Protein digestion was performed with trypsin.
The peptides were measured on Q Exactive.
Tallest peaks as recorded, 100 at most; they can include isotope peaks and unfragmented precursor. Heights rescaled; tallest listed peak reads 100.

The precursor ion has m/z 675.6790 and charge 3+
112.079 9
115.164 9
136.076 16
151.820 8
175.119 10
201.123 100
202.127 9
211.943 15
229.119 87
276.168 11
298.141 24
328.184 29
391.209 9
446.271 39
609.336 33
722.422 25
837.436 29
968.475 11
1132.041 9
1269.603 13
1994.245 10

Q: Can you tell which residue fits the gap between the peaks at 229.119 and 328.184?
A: Gap of 99.065 observed, consistent with residue mass 99.068 for valine (V).

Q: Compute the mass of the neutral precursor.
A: Using (m/z − 1.00728) × 3, the mass is 2024.015 Da.

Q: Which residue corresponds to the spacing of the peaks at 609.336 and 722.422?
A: With a residue mass of 113.084, leucine or isoleucine (L/I) matches the gap of 113.086.

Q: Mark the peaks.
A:
175.119  y1 +R
276.168  y2 +T
446.271  y4 +GI
609.336  y5 +Y
722.422  y6 +L
837.436  y7 +D
968.475  y8 +M
1269.603  y11 +AET
229.119  b2 +DL
328.184  b3 +V
201.123  a2
136.076  Imm-Y
202.127  a2 isotope

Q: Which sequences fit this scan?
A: DLVIDSIAETMDLYGITR - 99%

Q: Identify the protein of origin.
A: HTH-type transcriptional repressor GbsR (gbsR, P71015), residues 15 to 32.

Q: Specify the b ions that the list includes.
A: b2 and b3.

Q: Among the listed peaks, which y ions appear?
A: y1, y2, y4, y5, y6, y7, y8 and y11.

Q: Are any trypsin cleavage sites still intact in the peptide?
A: Missed sites: 0.